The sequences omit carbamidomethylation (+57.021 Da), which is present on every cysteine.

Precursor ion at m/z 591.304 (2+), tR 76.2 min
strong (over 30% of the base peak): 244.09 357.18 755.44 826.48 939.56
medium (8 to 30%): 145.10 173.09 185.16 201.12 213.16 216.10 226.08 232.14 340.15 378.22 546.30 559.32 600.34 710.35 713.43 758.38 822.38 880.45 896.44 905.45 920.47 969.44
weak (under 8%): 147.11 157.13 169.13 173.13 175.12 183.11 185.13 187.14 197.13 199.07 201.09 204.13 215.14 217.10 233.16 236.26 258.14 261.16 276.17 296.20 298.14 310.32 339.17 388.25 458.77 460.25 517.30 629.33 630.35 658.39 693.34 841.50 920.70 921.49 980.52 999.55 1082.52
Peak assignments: y1 at 175.12 | y2 at 276.17 | y5 at 546.30 | y6 at 693.34 | y7 at 822.38 | y8 at 969.44 | y9 at 1082.52 | b2 at 213.16 | y6-CH4SO at 629.33 | y7-CH4SO at 758.38 | y8-CH4SO at 905.45 | a2 at 185.16
Candidate: VLFEM(+15.99)NGVTR
Probability correct: 0.90
Modified residues: oxidation on M5
Molecular formula: C51H84N14O16S
Backbone bonds with an ion: 7 of 9
From protein: Large ribosomal subunit protein uL16 (rplP, Q6MJ21)
Position in protein: 102-111
Precursor neutral mass: 1180.593 Da
Order not fixed by the main ion series: N6-V8
Likely interfering peptide: NEIAPVVVEGR, 2+, precursor 591.83. Ions: y2 at 232.14 | b2 at 244.09 | b3 at 357.18 | y4 at 460.25 | y5 at 559.32 | y6 at 658.39 | y7 at 755.44 | y8 at 826.48 | y9 at 939.56

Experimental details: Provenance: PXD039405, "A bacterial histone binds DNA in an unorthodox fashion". The sample: organism: Bdellovibrio bacteriovorus; material: cells; extract: whole cell extract; method: Q Exactive, HCD, 120 min gradient. Protease used: trypsin. The fragments were produced by HCD.